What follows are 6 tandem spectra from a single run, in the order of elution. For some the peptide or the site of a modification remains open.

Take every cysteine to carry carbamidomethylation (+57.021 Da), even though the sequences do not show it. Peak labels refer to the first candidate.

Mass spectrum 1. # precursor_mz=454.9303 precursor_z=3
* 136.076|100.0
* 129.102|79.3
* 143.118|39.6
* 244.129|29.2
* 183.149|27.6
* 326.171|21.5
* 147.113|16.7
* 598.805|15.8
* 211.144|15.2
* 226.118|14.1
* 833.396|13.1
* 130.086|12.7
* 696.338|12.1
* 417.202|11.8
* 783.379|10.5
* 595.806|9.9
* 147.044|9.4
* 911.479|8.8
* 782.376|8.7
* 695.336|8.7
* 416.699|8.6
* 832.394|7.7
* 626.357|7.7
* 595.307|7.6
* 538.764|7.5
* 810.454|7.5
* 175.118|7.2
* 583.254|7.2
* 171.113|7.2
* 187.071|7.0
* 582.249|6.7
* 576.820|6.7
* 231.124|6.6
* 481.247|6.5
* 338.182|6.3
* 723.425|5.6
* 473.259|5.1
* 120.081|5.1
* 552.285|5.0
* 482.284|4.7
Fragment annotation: no assignments
First choice: unidentified

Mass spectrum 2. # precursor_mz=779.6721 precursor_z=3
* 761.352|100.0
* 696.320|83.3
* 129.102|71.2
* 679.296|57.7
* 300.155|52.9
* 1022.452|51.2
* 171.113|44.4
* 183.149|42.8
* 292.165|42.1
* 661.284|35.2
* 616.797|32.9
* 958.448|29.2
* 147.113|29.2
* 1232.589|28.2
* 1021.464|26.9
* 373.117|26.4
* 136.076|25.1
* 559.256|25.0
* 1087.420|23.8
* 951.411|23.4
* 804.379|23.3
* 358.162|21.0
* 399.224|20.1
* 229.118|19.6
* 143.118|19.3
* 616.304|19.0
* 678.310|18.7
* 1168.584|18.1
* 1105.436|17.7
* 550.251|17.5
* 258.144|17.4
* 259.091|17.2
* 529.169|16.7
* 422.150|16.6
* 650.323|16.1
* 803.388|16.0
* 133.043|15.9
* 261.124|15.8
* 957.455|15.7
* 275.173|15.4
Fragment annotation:
m/z 147.11: y1
m/z 275.17: y2
m/z 804.38: y7
m/z 951.41: y8
m/z 1022.45: y9
m/z 1232.59: y11
m/z 616.80: y11^2
m/z 171.11: b2
m/z 300.16: b3
m/z 399.22: b4
m/z 559.26: b5
m/z 1105.44: b10
m/z 129.10: y1-18
m/z 258.14: y2-17
m/z 958.45: y9-64
m/z 1168.58: y11-64
m/z 1087.42: b10-18
m/z 143.12: a2
m/z 373.12: CPD internal
m/z 133.04: immonium C(cam)
First choice: VAEVCPDCSSPIAM[+15.9949]DN[+0.9840]AEVQK (confidence 0.90)

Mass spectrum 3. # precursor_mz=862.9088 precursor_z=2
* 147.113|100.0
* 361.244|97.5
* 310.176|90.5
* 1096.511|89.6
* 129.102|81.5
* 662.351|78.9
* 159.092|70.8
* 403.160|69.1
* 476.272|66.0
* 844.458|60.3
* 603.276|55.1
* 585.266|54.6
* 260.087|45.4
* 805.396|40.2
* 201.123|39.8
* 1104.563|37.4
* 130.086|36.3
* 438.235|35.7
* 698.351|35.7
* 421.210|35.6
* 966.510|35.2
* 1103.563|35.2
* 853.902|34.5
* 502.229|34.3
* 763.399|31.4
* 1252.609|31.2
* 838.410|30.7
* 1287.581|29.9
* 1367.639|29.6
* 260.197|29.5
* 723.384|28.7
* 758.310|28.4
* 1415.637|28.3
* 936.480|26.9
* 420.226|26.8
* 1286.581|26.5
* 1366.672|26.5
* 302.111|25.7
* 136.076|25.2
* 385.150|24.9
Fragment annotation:
m/z 147.11: y1
m/z 310.18: y2
m/z 438.24: y3
m/z 723.38: y5
m/z 838.41: y6
m/z 966.51: y7
m/z 1103.56: y8
m/z 260.09: b3
m/z 758.31: b7
m/z 1286.58: b11
m/z 129.10: y1-18
m/z 130.09: y1-17
m/z 420.23: y3-18
m/z 421.21: y3-17
m/z 853.90: prec-17^2
m/z 136.08: immonium Y
m/z 159.09: immonium W
m/z 1104.56: y8+i
m/z 1287.58: b11+i
First choice: DGSVDFHKDWVQYK picked at isotope +1 (confidence 0.99)

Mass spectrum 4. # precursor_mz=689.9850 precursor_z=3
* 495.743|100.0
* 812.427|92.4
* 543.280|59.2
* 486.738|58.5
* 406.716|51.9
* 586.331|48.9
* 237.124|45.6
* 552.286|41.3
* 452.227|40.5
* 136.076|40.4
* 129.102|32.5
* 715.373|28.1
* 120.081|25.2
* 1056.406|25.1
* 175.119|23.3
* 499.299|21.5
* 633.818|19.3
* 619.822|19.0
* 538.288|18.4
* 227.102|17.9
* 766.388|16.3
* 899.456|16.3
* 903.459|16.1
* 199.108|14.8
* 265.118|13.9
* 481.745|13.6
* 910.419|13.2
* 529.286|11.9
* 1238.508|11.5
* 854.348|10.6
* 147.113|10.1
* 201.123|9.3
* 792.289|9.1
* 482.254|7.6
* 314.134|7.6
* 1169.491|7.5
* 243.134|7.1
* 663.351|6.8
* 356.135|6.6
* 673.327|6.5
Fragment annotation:
m/z 175.12: y1
m/z 499.30: y4
m/z 586.33: y5
m/z 715.37: y6
m/z 812.43: y7
m/z 406.72: y7^2
m/z 899.46: y8
m/z 265.12: b2
m/z 854.35: b6
m/z 1056.41: b8
m/z 1169.49: b9
m/z 1238.51: b10-18
m/z 237.12: a2
m/z 199.11: PE-28 internal
m/z 201.12: LS internal
m/z 227.10: PE internal
m/z 314.13: SPE internal
m/z 356.14: HW[+31.9898] internal
m/z 120.08: immonium F
m/z 136.08: immonium Y
First choice: TYFSHW[+31.9898]SDLSPESPQVR (confidence 0.85); alternatively another sequence or form (confidence 0.15)

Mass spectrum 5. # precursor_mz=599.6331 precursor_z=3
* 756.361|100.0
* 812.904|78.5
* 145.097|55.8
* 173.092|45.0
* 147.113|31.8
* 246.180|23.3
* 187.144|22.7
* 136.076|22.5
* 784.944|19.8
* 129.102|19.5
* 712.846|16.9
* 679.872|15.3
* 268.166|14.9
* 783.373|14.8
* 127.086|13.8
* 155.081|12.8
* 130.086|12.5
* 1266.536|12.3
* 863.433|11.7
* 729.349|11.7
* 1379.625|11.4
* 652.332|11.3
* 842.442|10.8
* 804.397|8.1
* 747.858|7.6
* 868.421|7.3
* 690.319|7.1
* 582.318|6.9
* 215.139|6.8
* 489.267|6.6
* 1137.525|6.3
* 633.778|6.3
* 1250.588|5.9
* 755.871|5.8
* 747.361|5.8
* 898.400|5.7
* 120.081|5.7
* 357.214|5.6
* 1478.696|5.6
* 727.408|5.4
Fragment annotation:
m/z 147.11: y1
m/z 246.18: y2
m/z 489.27: y4
m/z 652.33: y5
m/z 783.37: y6
m/z 898.40: y7
m/z 712.85: y11^2
m/z 756.36: y12^2
m/z 812.90: y13^2
m/z 863.43: y14^2
m/z 173.09: b2
m/z 129.10: y1-18
m/z 130.09: y1-17
m/z 357.21: y3-17
m/z 747.36: y12-18^2
m/z 804.40: y13-17^2
m/z 155.08: b2-18
m/z 268.17: b3-18
m/z 145.10: a2
m/z 187.14: TL-28 internal
m/z 215.14: TL internal
m/z 136.08: immonium Y
m/z 747.86: y12-18^2+i
First choice: ATLSQRLEDMYN[+0.9840]QVK (confidence 0.65); alternatively ATLSQRLEDMYNQ[+0.9840]VK (confidence 0.35)

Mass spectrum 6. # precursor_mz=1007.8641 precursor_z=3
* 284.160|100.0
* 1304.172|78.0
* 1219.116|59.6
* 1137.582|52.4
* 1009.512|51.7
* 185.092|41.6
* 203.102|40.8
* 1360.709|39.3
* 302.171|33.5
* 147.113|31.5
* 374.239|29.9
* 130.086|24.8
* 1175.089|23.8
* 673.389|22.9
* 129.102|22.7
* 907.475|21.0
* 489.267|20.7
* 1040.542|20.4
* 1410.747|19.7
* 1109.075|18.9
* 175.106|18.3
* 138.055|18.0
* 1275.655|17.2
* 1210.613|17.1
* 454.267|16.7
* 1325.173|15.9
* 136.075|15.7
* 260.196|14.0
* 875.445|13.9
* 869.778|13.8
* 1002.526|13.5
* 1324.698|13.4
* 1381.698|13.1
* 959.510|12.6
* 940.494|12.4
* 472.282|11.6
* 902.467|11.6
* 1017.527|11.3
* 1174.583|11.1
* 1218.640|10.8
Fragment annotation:
m/z 147.11: y1
m/z 260.20: y2
m/z 374.24: y3
m/z 489.27: y4
m/z 673.39: y6
m/z 875.45: y8
m/z 902.47: y16^2
m/z 1040.54: y18^2
m/z 1109.08: y19^2
m/z 1137.58: y20^2
m/z 1219.12: y21^2
m/z 1275.66: y22^2
m/z 1304.17: y23^2
m/z 1360.71: y24^2
m/z 907.48: y24^3
m/z 940.49: y25^3
m/z 203.10: b2
m/z 302.17: b3
m/z 472.28: b5
m/z 1218.64: b11
m/z 1017.53: b18^2
m/z 1175.09: b21^2
m/z 1210.61: b22^2
m/z 1381.70: b25^2
m/z 129.10: y1-18
m/z 130.09: y1-17
m/z 185.09: b2-18
m/z 284.16: b3-18
m/z 454.27: b5-18
m/z 175.11: a2
m/z 136.08: immonium Y
First choice: TTVLGLYGHYIRPQ[+0.9840]VGNYLSDAIDNIK (confidence 0.50); alternatively TTVLGLYGHYIRPQVGN[+0.9840]YLSDAIDNIK (confidence 0.45)

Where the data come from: organism=Dicentrarchus labrax. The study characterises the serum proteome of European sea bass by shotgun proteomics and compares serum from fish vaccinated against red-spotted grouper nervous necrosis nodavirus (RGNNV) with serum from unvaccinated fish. Sample details: material: blood serum. Peptides were generated by digestion with trypsin. The measurements were made on Orbitrap Exploris 480.